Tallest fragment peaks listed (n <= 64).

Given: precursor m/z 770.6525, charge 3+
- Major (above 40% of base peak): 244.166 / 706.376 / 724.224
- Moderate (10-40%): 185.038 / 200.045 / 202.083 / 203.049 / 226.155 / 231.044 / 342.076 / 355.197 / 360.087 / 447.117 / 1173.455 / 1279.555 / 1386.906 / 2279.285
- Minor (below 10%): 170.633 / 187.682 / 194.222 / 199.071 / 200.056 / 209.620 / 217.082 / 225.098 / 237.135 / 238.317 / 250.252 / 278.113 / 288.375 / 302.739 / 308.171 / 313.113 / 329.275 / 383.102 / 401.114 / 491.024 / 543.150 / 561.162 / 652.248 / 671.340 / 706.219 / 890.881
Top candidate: C[Pyro-carbamidomethyl]SESNYAVHSNSC[Carbamidomethyl]SNKEEPK
Match probability: 40%
Peak annotations: 244.166: y2 | 1279.555: y11 | 231.044: b2 | 360.087: b3 | 447.117: b4 | 561.162: b5 | 724.224: b6 | 226.155: y2-H2O | 355.197: y3-H2O | 342.076: b3-H2O | 543.150: b5-H2O | 706.219: b6-H2O | 203.049: a2 | 199.071: internal SE-H2O | 202.083: internal SN | 217.082: internal SE | 225.098: internal HS | 237.135: internal VH | 278.113: internal NY | 308.171: internal AVH

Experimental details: The sample derives from Schistosoma mansoni. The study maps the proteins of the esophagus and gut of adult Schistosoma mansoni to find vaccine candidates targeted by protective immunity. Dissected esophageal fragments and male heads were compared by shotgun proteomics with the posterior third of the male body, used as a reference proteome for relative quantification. Conditions of this sample: material: esophageal fragment; time: adult, 45 days after mouse infection. The digesting enzyme was trypsin.